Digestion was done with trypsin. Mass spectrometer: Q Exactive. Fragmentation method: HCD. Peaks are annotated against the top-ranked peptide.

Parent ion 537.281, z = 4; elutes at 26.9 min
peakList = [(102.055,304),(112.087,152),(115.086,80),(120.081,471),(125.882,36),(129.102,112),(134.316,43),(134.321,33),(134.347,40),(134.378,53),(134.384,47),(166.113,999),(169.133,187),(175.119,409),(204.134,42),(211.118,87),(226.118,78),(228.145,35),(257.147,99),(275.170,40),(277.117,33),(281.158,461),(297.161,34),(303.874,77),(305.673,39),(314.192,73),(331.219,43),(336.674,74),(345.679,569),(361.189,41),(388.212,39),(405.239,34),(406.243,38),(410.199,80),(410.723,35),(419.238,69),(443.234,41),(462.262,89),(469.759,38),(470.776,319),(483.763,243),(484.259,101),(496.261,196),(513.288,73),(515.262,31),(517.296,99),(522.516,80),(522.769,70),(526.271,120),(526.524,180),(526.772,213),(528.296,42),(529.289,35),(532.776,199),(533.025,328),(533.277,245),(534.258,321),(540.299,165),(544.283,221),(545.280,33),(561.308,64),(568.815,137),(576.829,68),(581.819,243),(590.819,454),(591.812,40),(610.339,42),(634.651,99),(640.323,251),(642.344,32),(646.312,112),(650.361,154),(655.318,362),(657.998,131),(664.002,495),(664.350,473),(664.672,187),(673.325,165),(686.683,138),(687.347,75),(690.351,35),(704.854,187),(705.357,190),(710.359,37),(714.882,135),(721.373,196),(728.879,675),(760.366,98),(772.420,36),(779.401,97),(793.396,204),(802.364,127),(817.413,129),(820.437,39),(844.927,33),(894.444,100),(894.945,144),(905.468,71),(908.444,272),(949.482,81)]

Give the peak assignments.
y(1): 175.12
y(2): 331.22
y(2)^2: 166.11
y(4): 561.31
y(4)^2: 281.16
y(5): 690.35
y(5)^2: 345.68
y(6)^2: 410.20
y(8)^2: 534.26
y(10)^2: 655.32
y(11)^2: 704.85
y(13)^2: 817.41
y(13)^3: 545.28
y(15)^3: 640.32
b(2): 228.15
b(4): 513.29
b(4)^2: 257.15
b(5): 610.34
b(5)^2: 305.67
b(7)^2: 419.24
b(8)^2: 483.76
b(9)^2: 540.30
b(10)^2: 590.82
b(11)^2: 664.35
b(12)^2: 728.88
b(13)^2: 793.40
b(15)^2: 908.44
b(16)^3: 658.00
y(2)-17: 314.19
y(4)-17: 544.28
y(5)-17: 673.33
y(5)-18^2: 336.67
y(6)-17: 802.36
y(10)-18^2: 646.31
y(12)-17^2: 760.37
b(2)-17: 211.12
b(4)-17: 496.26
b(5)-17^2: 297.16
b(6)-17: 721.37
b(6)-17^2: 361.19
b(7)-17: 820.44
b(7)-17^2: 410.72
b(8)-17: 949.48
b(10)-18^2: 581.82
p-18^4: 532.78
p-17^4: 533.03
PQ internal: 226.12
FE internal: 277.12
imm(E): 102.06
imm(R-17): 112.09
imm(F): 120.08
p-17^4 isotope: 533.28
y(11)^2 isotope: 705.36

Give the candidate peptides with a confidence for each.
ARERPQVELTFEETERR - almost certain

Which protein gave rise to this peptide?
Large ribosomal subunit protein mL40 (MRPL40, Q9NQ50), residues 98 to 114.